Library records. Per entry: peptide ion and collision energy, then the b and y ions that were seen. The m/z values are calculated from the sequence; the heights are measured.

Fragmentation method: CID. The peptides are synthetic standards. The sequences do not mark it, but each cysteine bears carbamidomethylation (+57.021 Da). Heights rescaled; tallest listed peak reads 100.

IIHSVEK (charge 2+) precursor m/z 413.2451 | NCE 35
147.113 <2>(y1) 227.175 <21>(b2) 275.671 <1>(b5 2+)
276.155 <1>(y2) 300.161 <43>(y5 2+) 340.192 <1>(b6 2+)
356.703 <11>(y6 2+) 364.234 <10>(b3) 375.224 <2>(y3)
451.266 <1>(b4) 462.256 <15>(y4) 550.335 <1>(b5)
599.315 <100>(y5) 679.377 <9>(b6) 712.399 <7>(y6)

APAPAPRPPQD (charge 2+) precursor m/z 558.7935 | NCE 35
169.097 <11>(b2) 240.134 <24>(b3) 262.103 <1>(y2)
331.193 <1>(b7 2+) 337.187 <3>(b4) 355.185 <8>(y6 2+)
359.156 <1>(y3) 390.704 <3>(y7 2+) 408.224 <15>(b5)
428.245 <1>(b9 2+) 439.230 <100>(y8 2+) 456.209 <10>(y4)
474.749 <54>(y9 2+) 492.275 <9>(b10 2+) 505.277 <1>(b6)
523.275 <17>(y10 2+) 612.310 <2>(y5) 661.378 <6>(b7)
709.363 <53>(y6) 758.431 <1>(b8) 780.400 <11>(y7)
855.484 <1>(b9) 877.453 <67>(y8) 948.490 <16>(y9)
983.542 <1>(b10) 1045.542 <1>(y10)

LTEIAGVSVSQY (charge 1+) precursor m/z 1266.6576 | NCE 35
397.172 <7>(y3) 457.266 <3>(b4) 496.240 <3>(y4)
528.303 <4>(b5) 583.272 <18>(y5) 585.324 <8>(b6)
682.341 <11>(y6) 684.393 <100>(b7) 739.362 <58>(y7)
771.425 <35>(b8) 810.399 <44>(y8) 870.493 <57>(b9)
923.483 <19>(y9) 957.525 <28>(b10) 1052.526 <11>(y10)
1085.584 <79>(b11) 1153.573 <1>(y11)

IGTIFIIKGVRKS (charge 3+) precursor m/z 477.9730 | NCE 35
171.113 <5>(b2) 195.627 <1>(y3 2+) 234.145 <1>(y2)
245.161 <1>(y4 2+) 272.160 <2>(b3) 273.672 <5>(y5 2+)
337.719 <3>(y6 2+) 385.245 <2>(b4) 390.246 <1>(y3)
394.261 <4>(y7 2+) 450.803 <23>(y8 2+) 472.302 <34>(b9 2+)
489.314 <1>(y4) 524.337 <52>(y9 2+) 532.313 <1>(b5)
546.336 <11>(y5) 580.879 <19>(y10 2+) 631.403 <62>(y11 2+)
645.397 <2>(b6) 659.914 <100>(y12 2+) 674.431 <3>(y6)
758.481 <1>(b7) 787.515 <1>(y7) 886.576 <1>(b8)
900.599 <1>(y8) 1047.667 <1>(y9) 1198.767 <1>(b11)

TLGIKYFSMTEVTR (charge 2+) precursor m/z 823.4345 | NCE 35
272.160 <12>(b3) 276.167 <2>(y2) 375.235 <5>(y3)
385.245 <7>(b4) 412.203 <1>(y7 2+) 412.239 <1>(b7 2+)
485.737 <1>(y8 2+) 504.278 <4>(y4) 513.340 <3>(b5)
521.276 <1>(b9 2+) 567.268 <1>(y9 2+) 605.325 <10>(y5)
631.316 <19>(y10 2+) 636.321 <1>(b11 2+) 676.403 <15>(b6)
687.858 <5>(y11 2+) 716.369 <30>(y12 2+) 736.366 <11>(y6)
736.379 <11>(b13 2+) 772.911 <4>(y13 2+) 910.503 <3>(b8)
970.466 <63>(y8) 1041.544 <4>(b9) 1133.530 <100>(y9)
1142.591 <2>(b10) 1261.625 <36>(y10) 1271.634 <3>(b11)
1370.702 <3>(b12) 1374.709 <1>(y11) 1431.730 <5>(y12)
1471.750 <3>(b13) 1544.814 <1>(y13)

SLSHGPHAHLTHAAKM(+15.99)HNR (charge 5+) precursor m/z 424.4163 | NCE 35
175.119 <15>(y1) 201.123 <100>(b2) 213.614 <7>(y3 2+)
239.454 <2>(b7 3+) 263.133 <3>(b8 3+) 281.813 <24>(y7 3+)
287.132 <31>(y4 2+) 288.155 <8>(b3) 289.162 <18>(y2)
290.148 <6>(b6 2+) 308.819 <1>(b9 3+) 327.500 <92>(y8 3+)
351.179 <44>(y5 2+) 358.677 <33>(b7 2+) 361.182 <6>(y9 3+)
380.197 <26>(b11 3+) 386.698 <49>(y6 2+) 394.196 <65>(b8 2+)
425.214 <1>(b4) 426.221 <1>(y3) 444.563 <43>(y11 3+)
462.725 <25>(b9 2+) 468.242 <84>(y12 3+) 482.236 <19>(b5)
490.746 <84>(y8 2+) 513.929 <23>(y13 3+) 515.939 <39>(b15 3+)
519.267 <23>(b10 2+) 541.270 <55>(y9 2+) 546.279 <29>(y14 3+)
564.951 <85>(b16 3+) 565.287 <85>(y15 3+) 569.791 <28>(b11 2+)
573.256 <22>(y4) 579.289 <1>(b6) 597.812 <20>(y10 2+)
610.637 <3>(b17 3+) 610.973 <9>(y16 3+) 638.321 <9>(b12 2+)
648.652 <1>(b18 3+) 666.341 <12>(y11 2+) 673.839 <9>(b13 2+)
701.351 <6>(y5) 701.860 <6>(y12 2+) 709.358 <6>(b14 2+)
716.347 <3>(b7) 770.389 <1>(y13 2+) 772.388 <3>(y6)
773.405 <2>(b15 2+) 787.385 <2>(b8) 843.425 <1>(y7)
980.484 <1>(y8) 1194.616 <1>(y10)

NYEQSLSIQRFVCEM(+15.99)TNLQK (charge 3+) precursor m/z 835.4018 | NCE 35
275.171 <4>(y2) 278.114 <12>(b2) 302.177 <3>(y5 2+)
388.255 <1>(y3) 407.156 <12>(b3) 440.216 <9>(y7 2+)
502.298 <7>(y4) 520.231 <10>(y8 2+) 535.215 <10>(b4)
569.765 <5>(y9 2+) 603.346 <9>(y5) 610.307 <3>(b10 2+)
622.247 <14>(b5) 643.299 <6>(y10 2+) 683.841 <8>(b11 2+)
721.350 <22>(y11 2+) 733.375 <19>(b12 2+) 735.331 <19>(b6)
750.381 <25>(y6) 785.379 <34>(y12 2+) 813.391 <52>(b13 2+)
879.424 <13>(y7) 885.437 <50>(y14 2+) 935.447 <14>(b8)
941.979 <18>(y15 2+) 951.430 <7>(b15 2+) 985.495 <53>(y16 2+)
1001.953 <6>(b16 2+) 1039.455 <34>(y8) 1049.525 <42>(y17 2+)
1058.975 <3>(b17 2+) 1063.505 <5>(b9) 1114.046 <100>(y18 2+)
1115.517 <36>(b18 2+) 1138.523 <12>(y9) 1179.546 <19>(b19 2+)
1195.578 <9>(y19 2+) 1219.607 <1>(b10) 1366.675 <2>(b11)
1569.751 <1>(y12) 1625.774 <1>(b13)

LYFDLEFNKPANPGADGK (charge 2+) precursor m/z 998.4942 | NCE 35
277.155 <1>(b2) 319.161 <4>(y3) 390.198 <4>(y4)
424.223 <1>(b3) 447.220 <3>(y5) 539.250 <8>(b4)
544.273 <57>(y6) 608.309 <3>(y12 2+) 634.322 <4>(b10 2+)
652.334 <6>(b5) 658.315 <12>(y7) 672.831 <4>(y13 2+)
729.353 <27>(y8) 729.373 <27>(y14 2+) 775.388 <1>(b13 2+)
781.377 <14>(b6) 786.886 <10>(y15 2+) 803.899 <1>(b14 2+)
826.405 <100>(y9) 839.417 <1>(b15 2+) 896.931 <3>(b16 2+)
928.445 <12>(b7) 941.952 <2>(y17 2+) 954.500 <39>(y10)
1042.488 <8>(b8) 1068.543 <23>(y11) 1170.583 <12>(b9)
1215.612 <40>(y12) 1267.636 <2>(b10) 1338.673 <7>(b11)
1344.654 <22>(y13) 1452.716 <39>(b12) 1457.738 <8>(y14)
1549.769 <1>(b13) 1572.765 <3>(y15) 1606.790 <2>(b14)
1677.827 <5>(b15) 1719.834 <2>(y16) 1792.854 <29>(b16)
1849.875 <1>(b17)

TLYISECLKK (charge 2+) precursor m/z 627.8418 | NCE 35
215.139 <12>(b2) 275.208 <4>(y2) 339.186 <15>(y5 2+)
378.202 <21>(b3) 388.292 <1>(y3) 439.244 <3>(y7 2+)
491.286 <4>(b4) 520.776 <100>(y8 2+) 548.323 <9>(y4)
554.789 <2>(b9 2+) 577.318 <15>(y9 2+) 578.318 <4>(b5)
677.365 <11>(y5) 707.361 <1>(b6) 764.397 <66>(y6)
867.392 <2>(b7) 877.481 <43>(y7) 980.476 <3>(b8)
1040.544 <47>(y8) 1108.571 <2>(b9) 1153.629 <1>(y9)

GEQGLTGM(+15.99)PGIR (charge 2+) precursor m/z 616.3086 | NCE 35
175.119 <2>(y1) 187.071 <4>(b2) 288.203 <2>(y2)
315.130 <6>(b3) 345.224 <1>(y3) 372.151 <4>(b4)
374.195 <1>(y7 2+) 430.737 <1>(y8 2+) 442.277 <100>(y4)
459.247 <1>(y9 2+) 485.235 <39>(b5) 523.277 <48>(y10 2+)
586.283 <37>(b6) 589.313 <15>(y5) 643.305 <6>(b7)
646.334 <83>(y6) 747.382 <97>(y7) 790.340 <52>(b8)
860.466 <10>(y8) 887.393 <1>(b9) 917.487 <28>(y9)
944.414 <2>(b10) 1045.546 <2>(y10) 1057.498 <15>(b11)

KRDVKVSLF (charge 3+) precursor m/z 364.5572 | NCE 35
143.105 <1>(b2 2+) 166.086 <53>(y1) 200.619 <7>(b3 2+)
250.153 <1>(b4 2+) 279.170 <2>(y2) 285.203 <1>(b2)
297.186 <1>(y5 2+) 314.200 <1>(b5 2+) 346.721 <6>(y6 2+)
400.230 <2>(b3) 404.234 <1>(y7 2+) 407.251 <2>(b7 2+)
463.793 <100>(b8 2+) 465.271 <7>(y4) 482.285 <6>(y8 2+)
499.299 <2>(b4) 593.366 <1>(y5) 627.394 <1>(b5)
692.434 <3>(y6) 726.462 <1>(b6) 807.461 <1>(y7)

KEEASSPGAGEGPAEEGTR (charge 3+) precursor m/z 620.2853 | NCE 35
175.119 <1>(y1) 194.097 <1>(b3 2+) 258.145 <2>(b2)
273.132 <1>(b5 2+) 276.167 <3>(y2) 296.140 <1>(y5 2+)
333.188 <17>(y3) 365.174 <1>(b7 2+) 380.185 <59>(y7 2+)
387.187 <3>(b3) 393.685 <1>(b8 2+) 408.696 <71>(y8 2+)
429.204 <11>(b9 2+) 457.714 <8>(b10 2+) 458.225 <12>(b4)
462.231 <25>(y4) 473.217 <10>(y9 2+) 501.728 <28>(y10 2+)
522.236 <54>(b11 2+) 537.247 <8>(y11 2+) 545.257 <15>(b5)
550.746 <100>(b12 2+) 565.757 <2>(y12 2+) 591.273 <26>(y5)
599.273 <7>(b13 2+) 614.284 <34>(y13 2+) 632.289 <24>(b6)
634.791 <7>(b14 2+) 657.800 <12>(y14 2+) 662.310 <11>(y6)
699.313 <25>(b15 2+) 701.316 <4>(y15 2+) 729.341 <2>(b7)
736.834 <3>(y16 2+) 759.363 <95>(y7) 763.834 <23>(b16 2+)
786.363 <10>(b8) 792.345 <9>(b17 2+) 801.356 <1>(y17 2+)
816.385 <84>(y8) 842.868 <4>(b18 2+) 857.400 <35>(b9)
865.877 <2>(y18 2+) 914.421 <8>(b10) 945.427 <9>(y9)
1002.449 <14>(y10) 1043.464 <31>(b11) 1073.486 <1>(y11)
1100.485 <29>(b12) 1130.507 <1>(y12) 1268.575 <1>(b14)

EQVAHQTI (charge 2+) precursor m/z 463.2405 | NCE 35
132.102 <6>(y1) 233.150 <19>(y2) 258.108 <18>(b2)
283.140 <1>(b5 2+) 285.156 <1>(y5 2+) 334.690 <16>(y6 2+)
347.169 <1>(b6 2+) 357.177 <9>(b3) 361.208 <9>(y3)
397.693 <49>(b7 2+) 398.719 <3>(y7 2+) 428.214 <7>(b4)
498.267 <46>(y4) 565.273 <6>(b5) 569.304 <100>(y5)
668.373 <63>(y6) 693.331 <8>(b6) 794.379 <13>(b7)
796.431 <1>(y7)